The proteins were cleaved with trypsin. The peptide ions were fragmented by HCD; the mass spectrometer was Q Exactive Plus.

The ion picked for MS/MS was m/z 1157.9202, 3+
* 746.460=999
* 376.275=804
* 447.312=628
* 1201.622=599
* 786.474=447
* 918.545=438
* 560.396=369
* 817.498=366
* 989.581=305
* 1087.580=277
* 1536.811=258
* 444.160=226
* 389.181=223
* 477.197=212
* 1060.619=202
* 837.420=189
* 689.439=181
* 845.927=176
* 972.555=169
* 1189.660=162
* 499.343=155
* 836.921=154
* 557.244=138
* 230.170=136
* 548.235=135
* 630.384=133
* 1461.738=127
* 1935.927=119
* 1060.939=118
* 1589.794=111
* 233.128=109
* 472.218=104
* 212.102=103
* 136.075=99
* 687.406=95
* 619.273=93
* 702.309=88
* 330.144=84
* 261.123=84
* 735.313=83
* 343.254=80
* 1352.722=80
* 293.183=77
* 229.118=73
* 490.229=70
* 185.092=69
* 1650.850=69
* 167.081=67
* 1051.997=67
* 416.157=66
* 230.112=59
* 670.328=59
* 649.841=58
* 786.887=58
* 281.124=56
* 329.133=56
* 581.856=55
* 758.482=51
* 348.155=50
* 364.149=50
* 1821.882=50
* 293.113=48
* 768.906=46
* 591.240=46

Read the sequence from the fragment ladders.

With a charge of 3+, the precursor at m/z 1157.9202 amounts to 3470.739 Da as a neutral molecule.

y series from the C-terminal end, starting value H2O + H+ (19.018):
y1 376.275: +357.257 = K(+229.16)
y2 447.312: +71.037 = A
y3 560.396: +113.084 = L/I
y4 689.439: +129.043 = E
y5 746.460: +57.021 = G
y6 817.498: +71.038 = A
y7 918.545: +101.047 = T
y8 989.581: +71.036 = A
y9 1060.619: +71.038 = A
y10 1189.660: +129.041 = E
y11 1352.722: +163.062 = Y
y13 1536.811: +184.089 = maybe P + S; order not shown
y14 1650.850: +114.039 = N
Last y ion to whole peptide (MH+): 1820.90 = a gap, not read here

The b ladder begins at 1.007 (a proton) and is read from the N-terminus:
b1 343.254: +342.247 = L/I with the terminal +229.16
b 499.343: +156.089 = maybe R, or G + V; order not shown
b 630.384: +131.041 = M
b 687.406: +57.022 = G
b 786.474: +99.068 = V
b 972.555: +186.081 = W
b 1087.580: +115.025 = D
b 1201.622: +114.042 = N
b 1461.738: +260.116 = maybe L/I + M(+15.99), or P + Y; order not shown
b 1589.794: +128.056 = Q
b 1821.882: +232.088 = maybe M + T; order not shown
b 1935.927: +114.045 = N

Putting the steps together: (tmt)-L[156.089]MGVWDN[260.116]Q[232.088]N[184.089]YEAATAGELAK(tmt). This is not a full sequence. Any L could be I.

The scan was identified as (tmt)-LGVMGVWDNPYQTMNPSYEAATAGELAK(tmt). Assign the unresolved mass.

The gap of 156.089 is GV, calculated 156.090.
The gap of 260.116 is PY, calculated 260.116.
The gap of 232.088 is TM, calculated 232.088.
The gap of 184.089 is PS, calculated 184.085.
Its calculated mass is 3470.726 Da, and the precursor gives 3470.739.

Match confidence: 0.99
Fragment ions: 746.460 y5 | 376.275 y1 | 447.312 y2 | 1201.622 b9 | 786.474 b6 | 918.545 y7 | 560.396 y3 | 817.498 y6 | 989.581 y8 | 1087.580 b8 | 1536.811 y13 | 389.181 internal PYQ | 477.197 internal PSYE | 1060.619 y9 | 689.439 y4 | 972.555 b7 | 1189.660 y10 | 499.343 b3 | 230.170 tag ion | 548.235 internal PSYEA | 630.384 b4 | 1461.738 b11 | 1935.927 b15 | 1589.794 b12 | 233.128 internal PY-28 | 212.102 internal NP | 136.075 imm(Y) | 687.406 b5 | 619.273 internal PSYEAA | 330.144 internal PSY-18 | 261.123 internal PY | 735.313 internal PYQTMN | 343.254 b1 | 1352.722 y11 | 490.229 internal PYQT | 185.092 internal PS | 1650.850 y14 | 167.081 internal PS-18 | 416.157 internal WDN | 230.112 internal QT | 758.482 a6 | 348.155 internal PSY | 364.149 internal YEA | 1821.882 b14 | 293.113 internal YE | 768.906 y13^2